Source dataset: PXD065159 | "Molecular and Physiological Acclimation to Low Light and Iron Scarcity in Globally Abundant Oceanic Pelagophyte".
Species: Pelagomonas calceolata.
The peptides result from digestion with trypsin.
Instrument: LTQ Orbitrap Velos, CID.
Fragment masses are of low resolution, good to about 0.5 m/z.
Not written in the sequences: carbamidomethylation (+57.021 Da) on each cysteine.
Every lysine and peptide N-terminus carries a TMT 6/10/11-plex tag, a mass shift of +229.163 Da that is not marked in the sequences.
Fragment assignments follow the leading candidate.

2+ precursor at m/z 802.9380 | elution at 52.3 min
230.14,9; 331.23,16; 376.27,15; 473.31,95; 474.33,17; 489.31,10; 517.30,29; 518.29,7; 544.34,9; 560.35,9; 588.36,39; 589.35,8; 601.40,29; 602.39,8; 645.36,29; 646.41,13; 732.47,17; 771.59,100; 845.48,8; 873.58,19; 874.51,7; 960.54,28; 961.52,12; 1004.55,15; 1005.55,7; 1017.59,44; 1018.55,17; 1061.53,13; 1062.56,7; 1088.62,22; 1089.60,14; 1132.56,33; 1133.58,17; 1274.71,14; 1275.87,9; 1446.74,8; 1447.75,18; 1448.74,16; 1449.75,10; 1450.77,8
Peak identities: {"376.27": "y1", "473.31": "y2", "544.34": "y3", "601.40": "y4", "732.47": "y5", "960.54": "y7", "1017.59": "y8", "1088.62": "y9", "1274.71": "y10", "331.23": "b1", "517.30": "b2", "588.36": "b3", "645.36": "b4", "873.58": "b6", "1004.55": "b7", "1061.53": "b8", "1132.56": "b9", "489.31": "a2", "560.35": "a3", "474.33": "y2 M+1", "518.29": "b2 M+1", "589.35": "b3 M+1", "602.39": "y4 M+1", "646.41": "b4 M+1", "874.51": "b6 M+1", "961.52": "y7 M+1", "1005.55": "b7 M+1", "1018.55": "y8 M+1", "1062.56": "b8 M+1", "1089.60": "y9 M+1", "1133.58": "b9 M+1", "1275.87": "y10 M+1"}
Match: TWAGPMMGAPK, probability 99%
Mods: only the fixed ones; Error: -0.4 ppm; Explained intensity: 78%; Cleavages seen: 9 of 10; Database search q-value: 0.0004; Protein match: Steroid 5-alpha reductase C-terminal domain-containing protein (PECAL_2P14050, A0A8J2SEK2); Taxon: Pelagomonas calceolata; Precursor neutral mass: 1603.861 Da